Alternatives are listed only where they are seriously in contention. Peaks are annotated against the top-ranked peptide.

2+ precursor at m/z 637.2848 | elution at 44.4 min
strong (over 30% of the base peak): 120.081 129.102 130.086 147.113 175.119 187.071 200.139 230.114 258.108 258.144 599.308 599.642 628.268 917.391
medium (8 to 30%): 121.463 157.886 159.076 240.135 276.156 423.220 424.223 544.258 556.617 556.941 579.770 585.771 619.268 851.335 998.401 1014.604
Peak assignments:
147.113 y1 +K
276.156 y2 +E
423.220 y3 +F
917.391 y7
544.258 y9²⁺ +AV
579.770 y10²⁺ +A
187.071 b2 +DA
258.108 b3 +A
851.335 b8
998.401 b9 +F
129.102 y1-H2O
130.086 y1-NH3
258.144 y2-H2O
159.076 a2
230.114 a3
120.081 immonium F
Proposed sequence: DAAVQSQEFEK with a sodium ion in place of a proton (+21.982 Da); the site is not settled
Reliability: probable

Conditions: The origin of the sample is Bacillus atrophaeus ATCC 9372. Protease: trypsin. Instrument: Q Exactive HF.